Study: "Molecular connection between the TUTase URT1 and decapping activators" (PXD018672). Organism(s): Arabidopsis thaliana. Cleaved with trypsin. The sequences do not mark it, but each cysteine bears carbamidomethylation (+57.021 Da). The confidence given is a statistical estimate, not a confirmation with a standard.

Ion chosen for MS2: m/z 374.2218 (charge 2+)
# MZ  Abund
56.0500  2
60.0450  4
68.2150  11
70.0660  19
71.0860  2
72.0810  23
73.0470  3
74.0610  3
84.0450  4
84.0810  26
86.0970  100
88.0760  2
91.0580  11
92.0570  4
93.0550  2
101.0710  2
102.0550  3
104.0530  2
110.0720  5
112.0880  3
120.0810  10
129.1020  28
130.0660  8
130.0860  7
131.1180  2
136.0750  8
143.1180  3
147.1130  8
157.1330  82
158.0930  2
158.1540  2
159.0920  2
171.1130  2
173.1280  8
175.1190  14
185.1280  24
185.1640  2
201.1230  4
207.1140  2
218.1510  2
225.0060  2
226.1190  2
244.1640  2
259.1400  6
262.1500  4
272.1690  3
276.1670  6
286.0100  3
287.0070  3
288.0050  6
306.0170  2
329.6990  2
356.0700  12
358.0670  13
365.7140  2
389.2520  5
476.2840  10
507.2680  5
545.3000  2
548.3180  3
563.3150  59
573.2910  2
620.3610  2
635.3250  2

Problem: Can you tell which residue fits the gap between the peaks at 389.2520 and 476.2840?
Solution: The separation is 87.0320, consistent with serine (S) at residue mass 87.0320.

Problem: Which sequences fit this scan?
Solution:
* ALSSITR, probability 99%

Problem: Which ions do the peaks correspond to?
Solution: imm(S) (60.05) | imm(T) (74.06) | imm(L/I) (86.10) | imm(R-NH3) (112.09) | a2 (157.13) | y1-NH3 (158.09) | internal LS-CO (173.13) | y1 (175.12) | b2 (185.13) | internal LS (201.12) | a3 (244.16) | y2-NH3 (259.14) | y2 (276.17) | y6-H2O^2 (329.70) | y3 (389.25) | y4 (476.28) | y5-H2O (545.30) | y5 (563.32)